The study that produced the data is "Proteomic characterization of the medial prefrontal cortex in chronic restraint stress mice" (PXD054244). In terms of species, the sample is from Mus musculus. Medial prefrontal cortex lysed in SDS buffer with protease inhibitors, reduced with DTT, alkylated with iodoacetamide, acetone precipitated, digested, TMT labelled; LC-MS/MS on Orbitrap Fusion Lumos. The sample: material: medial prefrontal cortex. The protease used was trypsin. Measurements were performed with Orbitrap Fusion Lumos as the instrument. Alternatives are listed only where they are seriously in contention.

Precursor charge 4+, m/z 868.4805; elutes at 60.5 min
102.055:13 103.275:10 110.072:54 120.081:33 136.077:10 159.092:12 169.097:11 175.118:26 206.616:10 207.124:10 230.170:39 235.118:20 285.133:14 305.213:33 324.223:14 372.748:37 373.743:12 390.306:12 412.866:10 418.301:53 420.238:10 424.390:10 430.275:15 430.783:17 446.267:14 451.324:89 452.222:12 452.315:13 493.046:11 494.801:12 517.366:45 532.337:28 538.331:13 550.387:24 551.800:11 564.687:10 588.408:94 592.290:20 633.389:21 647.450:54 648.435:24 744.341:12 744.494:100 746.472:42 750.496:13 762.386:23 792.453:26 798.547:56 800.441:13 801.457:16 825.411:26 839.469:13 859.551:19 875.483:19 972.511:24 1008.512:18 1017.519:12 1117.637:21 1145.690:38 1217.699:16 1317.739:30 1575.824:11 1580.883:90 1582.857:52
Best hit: [+304.2071]-LTNLLEEVFHVMETAPHTMTQPPVK[+304.2071] (strong)
Modifications: a TMTpro tag on the N-terminus and a TMTpro tag on K25 | Formula: C144[13C]14H254N34[15N]4O44S2 | Theoretical neutral mass: 3469.8599 Da | Protein: Protein virilizer homolog (Virma, A2AIV2) | Residues: 627-651 | Species: Mus musculus
Explained peaks: 102.055 Imm-E, 110.072 Imm-H, 120.081 Imm-F, 305.213 whole tag, 324.223 y3^2, 372.748 y4^2, 390.306 a1, 418.301 b1, 451.324 y1, 550.387 y2, 633.389 b3, 647.450 y3, 744.494 y4, 746.472 b4, 800.441 b11^2, 859.551 b5, 972.511 b14-NH3^2, 1117.637 b7, 1582.857 b11-NH3